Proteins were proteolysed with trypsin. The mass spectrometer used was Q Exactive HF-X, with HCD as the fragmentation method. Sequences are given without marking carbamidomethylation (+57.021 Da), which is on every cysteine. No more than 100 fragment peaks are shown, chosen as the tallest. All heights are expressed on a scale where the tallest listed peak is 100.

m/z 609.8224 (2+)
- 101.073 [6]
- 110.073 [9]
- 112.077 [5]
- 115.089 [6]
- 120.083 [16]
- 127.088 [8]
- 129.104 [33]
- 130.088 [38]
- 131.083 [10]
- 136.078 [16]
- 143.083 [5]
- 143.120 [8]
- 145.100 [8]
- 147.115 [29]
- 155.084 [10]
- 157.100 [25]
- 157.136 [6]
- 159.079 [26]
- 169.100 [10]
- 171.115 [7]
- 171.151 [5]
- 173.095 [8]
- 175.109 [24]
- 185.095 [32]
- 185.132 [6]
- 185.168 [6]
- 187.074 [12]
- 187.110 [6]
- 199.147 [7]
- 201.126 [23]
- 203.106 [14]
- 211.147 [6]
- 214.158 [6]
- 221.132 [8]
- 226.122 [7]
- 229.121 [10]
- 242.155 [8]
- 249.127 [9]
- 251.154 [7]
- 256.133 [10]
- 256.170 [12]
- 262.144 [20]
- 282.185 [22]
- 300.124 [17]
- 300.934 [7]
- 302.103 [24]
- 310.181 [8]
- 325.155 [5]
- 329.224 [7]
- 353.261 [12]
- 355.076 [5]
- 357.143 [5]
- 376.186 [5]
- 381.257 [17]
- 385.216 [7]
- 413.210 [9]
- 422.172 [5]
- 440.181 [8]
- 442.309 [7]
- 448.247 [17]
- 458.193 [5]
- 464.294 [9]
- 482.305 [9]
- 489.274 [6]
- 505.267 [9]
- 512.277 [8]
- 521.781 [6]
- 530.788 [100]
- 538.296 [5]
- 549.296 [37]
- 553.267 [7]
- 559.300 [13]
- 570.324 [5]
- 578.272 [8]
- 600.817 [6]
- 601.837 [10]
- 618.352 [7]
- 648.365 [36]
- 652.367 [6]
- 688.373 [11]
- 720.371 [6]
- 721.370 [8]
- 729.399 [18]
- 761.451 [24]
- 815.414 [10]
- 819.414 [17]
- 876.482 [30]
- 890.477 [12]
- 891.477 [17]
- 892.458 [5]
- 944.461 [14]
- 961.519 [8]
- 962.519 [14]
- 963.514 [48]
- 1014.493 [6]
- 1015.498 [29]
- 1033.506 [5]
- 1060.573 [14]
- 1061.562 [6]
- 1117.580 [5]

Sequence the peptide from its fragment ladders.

Precursor neutral mass is 1217.630 Da (m/z 609.8224, charge state 2+).

Stepping through the y ions from the C-terminus, beginning from water plus a proton (19.018):
y1 147.115: +128.097 = K
y2 262.144: +115.029 = D
y4 448.247: +186.103 = a gap that may be S + V (this step gives no order)
y5 549.296: +101.049 = T
y6 648.365: +99.069 = V
y7 761.451: +113.086 = L/I
y8 876.482: +115.031 = D
y9 963.514: +87.032 = S
y10 1060.573: +97.059 = P
y11 1117.580: +57.007 = G
Intact peptide (MH+) less the final y ion: 101.06 = T

Series: b; read from: N-terminus; start: a proton (1.007):
b2 159.079: +158.072 = a gap that may be A + S, or G + T (this step gives no order)
b3 256.133: +97.054 = P
b5 458.193: +202.060 = a gap that may be A + M, or D + S (this step gives no order)

Together the steps give TGPSDLVT(186.103 Da)DK, with each open stretch written as its mass. L stands for leucine or isoleucine, which have the same mass.

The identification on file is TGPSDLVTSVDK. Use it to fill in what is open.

186.103 = SV (calculated 186.100)
Calculated mass 1217.614 Da; observed 1217.630 Da.

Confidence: 99%
Peak labels: 129.104: y1-H2O | 130.088: y1-NH3 | 131.083: a2 | 147.115: y1 | 159.079: b2 | 256.133: b3 | 262.144: y2 | 300.124: internal-PSD | 325.155: b4-H2O | 357.143: internal-GPSD | 413.210: internal-PSDL | 440.181: b5-H2O | 448.247: y4 | 458.193: b5 | 512.277: internal-PSDLV | 521.781: y10-H2O(2+) | 530.788: y10(2+) | 549.296: y5 | 553.267: b6-H2O | 559.300: y11(2+) | 600.817: parent-H2O(2+) | 648.365: y6 | 761.451: y7 | 876.482: y8 | 963.514: y9 | 1060.573: y10 | 1117.580: y11
Looks chimeric with: DADVMAQLNDK (2+), giving 187.074: b2 | 302.103: b3 | 376.186: y3 | 489.274: y4 | 688.373: y6 | 819.414: y7